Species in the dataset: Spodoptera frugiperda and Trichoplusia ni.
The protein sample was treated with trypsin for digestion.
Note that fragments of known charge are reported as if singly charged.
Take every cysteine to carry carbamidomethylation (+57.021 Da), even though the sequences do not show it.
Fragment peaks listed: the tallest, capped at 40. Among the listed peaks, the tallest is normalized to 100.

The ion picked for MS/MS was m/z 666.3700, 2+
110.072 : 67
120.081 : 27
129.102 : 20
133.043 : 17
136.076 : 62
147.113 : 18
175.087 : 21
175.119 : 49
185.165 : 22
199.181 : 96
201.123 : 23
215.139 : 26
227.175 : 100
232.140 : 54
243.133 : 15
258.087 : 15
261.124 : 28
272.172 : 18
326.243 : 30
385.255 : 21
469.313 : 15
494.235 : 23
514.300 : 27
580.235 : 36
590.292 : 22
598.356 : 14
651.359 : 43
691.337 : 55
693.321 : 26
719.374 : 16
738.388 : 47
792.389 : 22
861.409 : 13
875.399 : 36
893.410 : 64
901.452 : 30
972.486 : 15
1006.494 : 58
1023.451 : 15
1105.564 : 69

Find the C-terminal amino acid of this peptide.
It is arginine (R).

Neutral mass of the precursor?
1330.725 Da, obtained as 2 × (m/z − 1.00728).

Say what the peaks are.
y1 +R (175.119), y5 (590.292), y6 +T (691.337), y7 +W[Oxidation] (893.410), y8 +L (1006.494), y9 +V (1105.564), b2 +II (227.175), b3 +V (326.243), y7-H2O (875.399), a2 (199.181)

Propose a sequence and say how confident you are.
IIVLW[Oxidation]TANTER
Est. probability: 0.90

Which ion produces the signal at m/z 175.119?
That peak, m/z 175.119, is y1: the last residue (R), charge 1+.

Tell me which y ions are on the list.
y1, y5, y6, y7, y8 and y9.